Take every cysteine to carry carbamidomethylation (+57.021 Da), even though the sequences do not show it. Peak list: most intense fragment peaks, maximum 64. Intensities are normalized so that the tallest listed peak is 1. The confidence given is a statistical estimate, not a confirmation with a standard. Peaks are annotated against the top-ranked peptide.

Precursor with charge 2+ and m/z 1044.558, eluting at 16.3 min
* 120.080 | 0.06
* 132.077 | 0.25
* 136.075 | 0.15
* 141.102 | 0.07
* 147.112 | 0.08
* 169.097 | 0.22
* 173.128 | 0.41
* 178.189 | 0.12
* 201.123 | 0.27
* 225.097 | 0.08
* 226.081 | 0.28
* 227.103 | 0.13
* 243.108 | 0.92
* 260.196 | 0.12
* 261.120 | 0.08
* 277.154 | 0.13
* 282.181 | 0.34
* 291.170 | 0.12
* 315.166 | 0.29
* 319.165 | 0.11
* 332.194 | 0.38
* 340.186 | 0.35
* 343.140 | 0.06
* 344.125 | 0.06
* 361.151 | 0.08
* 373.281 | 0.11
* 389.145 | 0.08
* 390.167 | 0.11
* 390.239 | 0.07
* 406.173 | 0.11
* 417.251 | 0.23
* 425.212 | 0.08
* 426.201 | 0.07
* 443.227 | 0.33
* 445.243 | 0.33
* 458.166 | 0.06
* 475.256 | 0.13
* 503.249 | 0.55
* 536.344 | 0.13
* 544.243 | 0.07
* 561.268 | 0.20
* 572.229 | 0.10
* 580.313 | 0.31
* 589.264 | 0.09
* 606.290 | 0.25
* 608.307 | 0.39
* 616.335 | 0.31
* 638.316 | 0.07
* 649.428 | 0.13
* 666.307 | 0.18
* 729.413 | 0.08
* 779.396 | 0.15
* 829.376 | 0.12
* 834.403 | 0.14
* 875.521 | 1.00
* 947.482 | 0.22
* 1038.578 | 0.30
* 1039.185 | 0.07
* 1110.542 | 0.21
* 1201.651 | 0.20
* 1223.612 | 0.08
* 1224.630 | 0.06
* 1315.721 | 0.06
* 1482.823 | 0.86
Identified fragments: imm(Y) 136.075, y1 147.112, a2 173.128, b2 201.123, y2 260.196, PAL internal 282.181, b3 315.166, PEL internal 340.186, y3 373.281, YPE internal 390.167, LYI internal 390.239, NQY internal 406.173, b4-H2O 425.212, b4-NH3 426.201, b4 443.227, YPAL internal 445.243, YPEL internal 503.249, y4 536.344, b5-NH3 589.264, b5 606.290, PALYY internal 608.307, PELYI internal 616.335, y5 649.428, PELYIL internal 729.413, y7 875.521, y8 1038.578, y9 1201.651, y12 1482.823
Best candidate: SLNQYPALYYPELYILK, probability 0.99
Mods: none | Formula: C102H150N20O27 | Order not fixed by the main ion series: S1-L2, P6-L8, P11-E12

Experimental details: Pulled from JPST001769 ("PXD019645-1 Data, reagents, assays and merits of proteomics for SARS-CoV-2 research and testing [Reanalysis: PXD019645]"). The data also served to build spectral libraries for DIA and PRM assays of SARS-CoV-2 proteins. Proteins were proteolysed with trypsin. The mass spectrometer was Orbitrap Fusion Lumos.